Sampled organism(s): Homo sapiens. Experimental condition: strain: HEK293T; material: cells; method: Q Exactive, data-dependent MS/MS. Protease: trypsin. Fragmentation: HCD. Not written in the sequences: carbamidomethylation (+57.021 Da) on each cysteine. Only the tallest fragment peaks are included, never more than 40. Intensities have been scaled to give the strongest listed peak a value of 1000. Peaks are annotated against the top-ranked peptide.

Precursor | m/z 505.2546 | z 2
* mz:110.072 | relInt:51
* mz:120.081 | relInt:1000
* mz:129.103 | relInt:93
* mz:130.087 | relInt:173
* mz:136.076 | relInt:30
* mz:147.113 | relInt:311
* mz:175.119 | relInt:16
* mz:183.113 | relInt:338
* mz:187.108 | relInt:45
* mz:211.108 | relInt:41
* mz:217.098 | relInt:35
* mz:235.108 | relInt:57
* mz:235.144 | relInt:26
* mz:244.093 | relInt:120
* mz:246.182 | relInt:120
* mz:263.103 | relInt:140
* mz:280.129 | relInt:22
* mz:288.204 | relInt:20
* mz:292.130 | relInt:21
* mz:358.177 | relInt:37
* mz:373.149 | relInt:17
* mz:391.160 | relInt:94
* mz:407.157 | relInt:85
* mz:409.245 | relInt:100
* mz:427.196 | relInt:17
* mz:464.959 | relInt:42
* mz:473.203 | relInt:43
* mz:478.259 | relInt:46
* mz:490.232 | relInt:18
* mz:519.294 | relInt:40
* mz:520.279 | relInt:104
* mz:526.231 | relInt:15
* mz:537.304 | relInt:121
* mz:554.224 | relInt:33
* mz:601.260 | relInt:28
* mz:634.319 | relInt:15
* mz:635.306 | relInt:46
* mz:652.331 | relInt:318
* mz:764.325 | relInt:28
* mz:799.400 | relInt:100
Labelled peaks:
* 147.11 = y1 +K
* 246.18 = y2 +V
* 409.25 = y3 +Y
* 537.30 = y4 +Q
* 652.33 = y5 +D
* 799.40 = y6 +F
* 211.11 = b2 +[Gln->pyro-Glu]-QV
* 358.18 = b3 +F
* 473.20 = b4 +D
* 601.26 = b5 +Q
* 764.33 = b6 +Y
* 129.10 = y1-18
* 130.09 = y1-17
* 519.29 = y4-18
* 520.28 = y4-17
* 634.32 = y5-18
* 635.31 = y5-17
* 183.11 = a2
* 235.11 = int(FD-28)
* 244.09 = int(DQ)
* 263.10 = int(FD)
* 292.13 = int(QY)
* 391.16 = int(FDQ)
* 407.16 = int(DQY)
* 490.23 = int(VFDQ)
* 554.22 = int(FDQY)
* 120.08 = imm. F
* 136.08 = imm. Y
Candidate: [Gln->pyro-Glu]-QVFDQYVK
Chance of being right: 0.99
Other contenders: -
Chemical formula: C48H68N10O14
Theoretical neutral mass: 1008.4916 Da
Protein's organism: Homo sapiens
Precursor neutral mass: 1008.495 Da
Residues whose order the peaks leave open: Q1-V2